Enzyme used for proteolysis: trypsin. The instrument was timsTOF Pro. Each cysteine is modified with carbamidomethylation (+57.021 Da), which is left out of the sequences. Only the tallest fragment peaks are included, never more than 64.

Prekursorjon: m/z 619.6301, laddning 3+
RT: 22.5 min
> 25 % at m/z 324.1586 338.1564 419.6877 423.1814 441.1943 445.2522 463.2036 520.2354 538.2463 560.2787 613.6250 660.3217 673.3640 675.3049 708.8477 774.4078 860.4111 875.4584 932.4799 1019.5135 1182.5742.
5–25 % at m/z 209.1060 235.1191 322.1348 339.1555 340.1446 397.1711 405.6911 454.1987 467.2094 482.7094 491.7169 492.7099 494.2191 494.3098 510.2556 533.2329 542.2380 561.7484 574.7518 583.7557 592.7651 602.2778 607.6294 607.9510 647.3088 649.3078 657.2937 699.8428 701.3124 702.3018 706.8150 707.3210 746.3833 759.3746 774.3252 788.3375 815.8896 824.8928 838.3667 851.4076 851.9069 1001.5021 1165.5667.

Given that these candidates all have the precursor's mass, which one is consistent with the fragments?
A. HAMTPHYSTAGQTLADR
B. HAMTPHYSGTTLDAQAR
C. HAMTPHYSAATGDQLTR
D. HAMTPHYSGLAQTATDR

B, that is, HAMTPHYSGTTLDAQAR. b and y ion matches: 18 for A, 28 for B, 18 for C and 20 for D.

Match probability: 99%
Identified fragments:
m/z 1019.5135: y10
m/z 932.4799: y9
m/z 338.1564: b6++
m/z 675.3049: b6
m/z 445.2522: y4
m/z 774.4078: y7
m/z 441.1943: b4
m/z 1182.5742: y11
m/z 560.2787: y5
m/z 538.2463: b5
m/z 673.3640: y6
m/z 520.2354: b5-H2O
m/z 708.8477: y13++
m/z 613.6250: p-H2O+++
m/z 875.4584: y8
m/z 463.2036: b8++
m/z 419.6877: b7++
m/z 423.1814: b4-H2O
m/z 860.4111: y16++
m/z 660.3217: y12++
m/z 542.2380: b10++
m/z 824.8928: y15++
m/z 647.3088: a6
m/z 583.7557: b11-H2O++
m/z 533.2329: b10-H2O++
m/z 491.7169: b9++
m/z 1001.5021: y10-H2O
m/z 707.3210: b13++ isotope
m/z 482.7094: b9-H2O++
m/z 467.2094: int. MTPH
m/z 322.1348: b3-H2O
m/z 454.1987: b8-H2O++
m/z 759.3746: y14++
m/z 235.1191: int. PH
m/z 851.9069: y16-NH3++
m/z 706.8150: b13++
m/z 209.1060: b2
m/z 340.1446: b3
m/z 657.2937: b6-H2O
m/z 699.8428: y13-H2O++
m/z 851.4076: y16-H2O++
m/z 649.3078: b12++
m/z 592.7651: b11++
m/z 510.2556: y10++
m/z 815.8896: y15-H2O++
m/z 838.3667: b7